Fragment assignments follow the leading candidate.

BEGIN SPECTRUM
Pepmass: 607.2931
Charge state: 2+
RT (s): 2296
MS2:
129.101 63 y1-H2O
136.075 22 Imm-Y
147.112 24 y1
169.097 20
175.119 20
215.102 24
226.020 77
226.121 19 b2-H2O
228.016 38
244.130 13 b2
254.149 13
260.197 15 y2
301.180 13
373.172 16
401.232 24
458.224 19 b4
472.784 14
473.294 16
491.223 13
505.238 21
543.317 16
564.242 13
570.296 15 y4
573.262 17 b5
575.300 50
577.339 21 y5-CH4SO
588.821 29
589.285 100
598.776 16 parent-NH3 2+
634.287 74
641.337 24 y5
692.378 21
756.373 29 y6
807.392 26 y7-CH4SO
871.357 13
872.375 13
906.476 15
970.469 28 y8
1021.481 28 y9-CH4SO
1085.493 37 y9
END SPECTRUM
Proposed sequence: KDVDN(deam)AYM(ox)IK (confidence 0.99)
Modifications: deamidation on N5 and oxidation on M8
Elemental formula: C52H84N12O19S
Monoisotopic mass: 1212.5696 Da
Mass error: +1.7 ppm
Bonds covered: 7 of 9
Protein: Keratin, type II cytoskeletal 2 epidermal (KRT2, P35908)
Position in protein: 287-296
Species: Homo sapiens
Precursor neutral mass: 1212.572 Da

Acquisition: The sample was taken from Homo sapiens. Conditions of this sample: strain: Caco2; material: cell lysate immunoprecipitate. The peptides result from digestion with trypsin. Spectra from Q Exactive HF, fragmentation method HCD.